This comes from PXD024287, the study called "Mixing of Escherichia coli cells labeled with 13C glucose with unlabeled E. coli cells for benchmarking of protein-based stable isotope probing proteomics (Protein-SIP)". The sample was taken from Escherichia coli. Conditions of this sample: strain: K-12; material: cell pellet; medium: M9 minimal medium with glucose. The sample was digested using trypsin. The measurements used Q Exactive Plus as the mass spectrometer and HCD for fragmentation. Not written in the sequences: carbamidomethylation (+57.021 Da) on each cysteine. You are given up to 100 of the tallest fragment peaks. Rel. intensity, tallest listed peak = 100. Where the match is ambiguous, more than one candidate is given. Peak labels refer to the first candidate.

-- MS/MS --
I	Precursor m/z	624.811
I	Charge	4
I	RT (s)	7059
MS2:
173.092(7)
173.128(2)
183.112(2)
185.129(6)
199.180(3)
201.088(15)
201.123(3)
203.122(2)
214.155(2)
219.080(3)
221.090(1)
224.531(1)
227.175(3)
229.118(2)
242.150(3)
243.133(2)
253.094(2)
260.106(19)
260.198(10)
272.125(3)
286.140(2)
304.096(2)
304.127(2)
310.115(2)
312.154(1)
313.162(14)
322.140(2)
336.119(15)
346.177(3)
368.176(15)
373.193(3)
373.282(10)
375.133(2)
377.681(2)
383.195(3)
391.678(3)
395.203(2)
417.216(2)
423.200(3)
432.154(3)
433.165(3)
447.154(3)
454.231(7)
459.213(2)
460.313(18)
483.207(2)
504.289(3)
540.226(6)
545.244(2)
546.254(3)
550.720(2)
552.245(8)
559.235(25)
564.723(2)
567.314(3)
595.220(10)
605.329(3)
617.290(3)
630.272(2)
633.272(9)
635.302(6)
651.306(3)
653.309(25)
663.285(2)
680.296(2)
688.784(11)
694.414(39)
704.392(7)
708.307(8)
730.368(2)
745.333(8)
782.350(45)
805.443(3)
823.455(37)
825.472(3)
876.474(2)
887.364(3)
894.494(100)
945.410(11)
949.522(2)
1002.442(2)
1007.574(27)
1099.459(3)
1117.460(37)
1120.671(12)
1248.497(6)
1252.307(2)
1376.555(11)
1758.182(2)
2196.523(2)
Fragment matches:
m/z 894.494: y_8
m/z 782.350: b_7
m/z 694.414: y_6
m/z 823.455: y_7
m/z 1117.460: b_10
m/z 1007.574: y_9
m/z 653.309: b_6
m/z 559.235: b_10++
m/z 260.106: internal MQ
m/z 460.313: y_4
m/z 368.176: b_3
m/z 336.119: internal YGD
m/z 201.088: internal AE
m/z 1120.671: y_10
m/z 688.784: b_12++
m/z 945.410: b_8
m/z 1376.555: b_12
m/z 260.198: y_2
m/z 373.282: y_3
m/z 745.333: b_13++
m/z 173.092: internal AE-CO
m/z 185.129: internal IA
m/z 540.226: b_5
m/z 1248.497: b_11
m/z 635.302: b_6-H2O
m/z 373.193: internal MQL
m/z 201.123: internal SL
m/z 199.180: internal LI-CO
m/z 272.125: internal AEA
m/z 227.175: internal LI
m/z 504.289: y_9++
m/z 391.678: b_7++
m/z 242.150: internal QL
m/z 805.443: y_7-H2O
m/z 423.200: internal HN(+0.98)GI
m/z 1099.459: b_10-H2O
m/z 432.154: internal GDMQ
m/z 173.128: internal SL-CO
m/z 375.133: internal DMQ
m/z 310.115: internal HN(+0.98)G
m/z 483.207: b_4
m/z 322.140: internal AYS
m/z 876.474: y_8-H2O
m/z 1002.442: b_9
m/z 304.127: internal AYS-H2O
m/z 203.122: a_2
m/z 253.094: internal HN(+0.98)
m/z 304.096: internal GDM
m/z 183.112: internal SL-H2O
m/z 243.133: internal IE
m/z 214.155: internal QL-CO
m/z 550.720: b_10-NH3++
m/z 286.140: internal N(+0.98)GI
Rank 1: MVHN(+0.98)GIEYGDMQLIAEAYSLLK
Confidence: secure, 98%
Modifications: deamidation on N4 | Elemental formula: C111H174N26O35S2 | Share of listed intensity explained: 82% | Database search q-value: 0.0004 | Protein: 6-phosphogluconate dehydrogenase, decarboxylating (gnd, P00350) | Species: Escherichia coli | Observed mass: 2495.215 Da | Stretches of unproven order: M1-H3, A17-Y18, L21-K22